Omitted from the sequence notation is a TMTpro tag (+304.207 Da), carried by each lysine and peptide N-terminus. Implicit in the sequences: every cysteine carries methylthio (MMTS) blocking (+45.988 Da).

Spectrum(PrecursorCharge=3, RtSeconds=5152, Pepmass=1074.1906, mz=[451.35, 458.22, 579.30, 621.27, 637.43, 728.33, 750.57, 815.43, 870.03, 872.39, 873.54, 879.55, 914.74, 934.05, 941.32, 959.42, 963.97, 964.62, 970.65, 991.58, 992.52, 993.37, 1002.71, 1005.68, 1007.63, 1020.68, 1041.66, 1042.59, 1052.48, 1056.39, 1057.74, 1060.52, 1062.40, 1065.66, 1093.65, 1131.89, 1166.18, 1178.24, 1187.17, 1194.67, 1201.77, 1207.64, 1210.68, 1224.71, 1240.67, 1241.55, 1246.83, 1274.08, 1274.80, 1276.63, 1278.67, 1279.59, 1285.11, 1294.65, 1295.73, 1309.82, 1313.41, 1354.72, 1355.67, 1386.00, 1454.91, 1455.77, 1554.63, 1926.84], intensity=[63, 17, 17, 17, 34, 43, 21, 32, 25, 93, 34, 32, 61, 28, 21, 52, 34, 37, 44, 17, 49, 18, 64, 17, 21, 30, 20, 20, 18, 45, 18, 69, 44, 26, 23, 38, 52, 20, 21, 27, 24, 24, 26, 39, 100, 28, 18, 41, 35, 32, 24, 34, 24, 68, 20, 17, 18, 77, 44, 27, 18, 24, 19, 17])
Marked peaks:
451.35 y1
579.30 y2
728.33 y3
815.43 y4
870.03 b14-H2O++
872.39 y5
873.54 y5 iso1
914.74 b15++
934.05 y15++
959.42 y6
963.97 b16++
992.52 b7
993.37 b7 iso1
1007.63 b17++
1042.59 y7-H2O
1060.52 y7
1065.66 a8
1093.65 b8
1131.89 b19++
1166.18 b20-H2O++
1194.67 b21-H2O++
1207.64 y8
1240.67 b9
1241.55 b9 iso1
1276.63 y9-H2O
1285.11 y22-H2O++
1294.65 y9
1295.73 y9 iso1
1354.72 b10
1355.67 b10 iso1
1926.84 b16
Best candidate: QNSGSTLTFNPSSMAVSFTSGSCQK
Estimated probability: 99%
Modifications: only the fixed ones; Chemical formula: C123[13C]14H220N32[15N]4O46S3; Mass error: +0.1 ppm; Explained intensity: 58%; Cleavages seen: 14 of 24; Protein: Dynamin-binding protein (DNMBP, Q6XZF7); Residues: 1377-1401; Observed mass: 3219.550 Da

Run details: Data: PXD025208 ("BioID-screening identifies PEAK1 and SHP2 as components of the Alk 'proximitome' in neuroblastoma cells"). Sampled organism(s): Homo sapiens. Recorded for this sample: strain: neuroblastoma cell line expressing inducible ALK-BirA*; material: cells; extract: streptavidin pull-down of biotinylated proteins. Enzymatic digestion was performed using trypsin. Measured on Orbitrap Fusion Lumos (CID). The fragment scans are low resolution (about ±0.5 m/z).